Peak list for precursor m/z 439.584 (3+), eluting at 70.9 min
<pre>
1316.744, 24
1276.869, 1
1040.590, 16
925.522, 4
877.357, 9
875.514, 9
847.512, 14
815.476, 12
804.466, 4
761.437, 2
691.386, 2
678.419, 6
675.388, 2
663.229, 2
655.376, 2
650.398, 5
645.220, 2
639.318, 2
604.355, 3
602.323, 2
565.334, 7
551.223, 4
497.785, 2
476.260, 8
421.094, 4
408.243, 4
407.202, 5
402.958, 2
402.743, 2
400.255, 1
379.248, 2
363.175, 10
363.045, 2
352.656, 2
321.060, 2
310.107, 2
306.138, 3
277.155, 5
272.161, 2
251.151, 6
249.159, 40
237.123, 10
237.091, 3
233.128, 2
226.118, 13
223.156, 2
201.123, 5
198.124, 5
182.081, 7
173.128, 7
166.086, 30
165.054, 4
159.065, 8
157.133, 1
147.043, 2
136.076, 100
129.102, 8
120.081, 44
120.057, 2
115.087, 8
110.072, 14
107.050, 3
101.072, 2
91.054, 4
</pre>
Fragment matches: 166.086: y1; 237.123: y2; 565.334: y5; 678.419: y6; 815.476: y7; 408.243: y7^2+; 1040.590: y9; 277.155: b2; 925.522: y8-H2O; 249.159: a2; 1316.744: p; 173.128: internal-SL-CO; 198.124: internal-PQ-CO; 201.123: internal-SL; 223.156: internal-HL-CO; 226.118: internal-PQ; 251.151: internal-HL; 272.161: internal-SLA; 363.175: internal-PQH; 379.248: internal-HLK; 400.255: internal-KSLA; 476.260: internal-PQHL; 604.355: internal-PQHLK; 691.386: internal-PQHLKS; 101.072: imm(Q); 110.072: imm(H); 120.081: imm(F); 136.076: imm(Y)
Best candidate: IYPQHLKSLAF
Confidence in the match: near certain, 99%
Next best: none close
Modified residues: none
Intensity explained: 74%
Cleavages seen: 6 of 10
Protein: Mediator of RNA polymerase II transcription subunit 13 (MED13, Q9UHV7)
Location: 1706-1716
Species: Homo sapiens
Order not fixed by the main ion series: I1-Y2, P3-Q4, K7-L9

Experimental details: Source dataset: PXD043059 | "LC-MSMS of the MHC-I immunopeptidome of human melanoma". The specimen is from Homo sapiens. Sample conditions: extract: MHC class I immunoprecipitated peptides. No protease was added before measurement. Mass spectrometer: orbitrap.